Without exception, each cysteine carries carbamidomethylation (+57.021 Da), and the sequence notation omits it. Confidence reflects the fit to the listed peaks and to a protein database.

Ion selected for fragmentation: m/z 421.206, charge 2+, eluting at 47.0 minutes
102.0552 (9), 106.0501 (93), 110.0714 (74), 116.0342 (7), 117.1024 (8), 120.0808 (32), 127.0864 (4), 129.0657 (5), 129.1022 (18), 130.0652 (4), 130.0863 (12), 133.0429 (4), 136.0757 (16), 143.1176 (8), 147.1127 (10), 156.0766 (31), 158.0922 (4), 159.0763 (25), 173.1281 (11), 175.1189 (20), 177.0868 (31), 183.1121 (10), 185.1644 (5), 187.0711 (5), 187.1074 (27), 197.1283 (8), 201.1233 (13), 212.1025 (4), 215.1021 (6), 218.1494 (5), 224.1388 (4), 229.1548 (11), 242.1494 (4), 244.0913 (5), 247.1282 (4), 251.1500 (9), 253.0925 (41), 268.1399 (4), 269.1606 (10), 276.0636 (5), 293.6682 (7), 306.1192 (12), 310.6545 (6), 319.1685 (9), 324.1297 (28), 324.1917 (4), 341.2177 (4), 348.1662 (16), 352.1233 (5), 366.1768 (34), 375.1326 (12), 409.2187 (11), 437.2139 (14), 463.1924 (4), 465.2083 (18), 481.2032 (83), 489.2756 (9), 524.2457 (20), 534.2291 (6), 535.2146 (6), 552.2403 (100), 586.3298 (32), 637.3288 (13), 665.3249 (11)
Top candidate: DLHDAIAS
Probability: 0.98
Calculated monoisotopic mass: 840.3977 Da | Bond coverage: 5 of 7 | Specificity: one end was not made by the enzyme
Identified fragments:
106.0501 y1
110.0714 imm. H
159.0763 y2-H2O
177.0868 y2
187.0711 DA internal
201.1233 a2
251.1500 LH internal
253.0925 HD internal
324.1297 HDA internal
348.1662 b3-H2O
366.1768 b3
437.2139 LHDA internal
463.1924 b4-H2O
481.2032 b4
524.2457 a5
534.2291 b5-H2O
552.2403 b5
637.3288 a6
665.3249 b6

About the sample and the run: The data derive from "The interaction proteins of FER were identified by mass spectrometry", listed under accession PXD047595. Sample from Arabidopsis thaliana. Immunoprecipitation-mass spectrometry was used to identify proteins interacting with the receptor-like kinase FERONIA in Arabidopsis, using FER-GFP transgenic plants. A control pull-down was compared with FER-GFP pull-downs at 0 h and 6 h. The protease here was trypsin. MS instrument: Q Exactive Plus | fragmentation: HCD.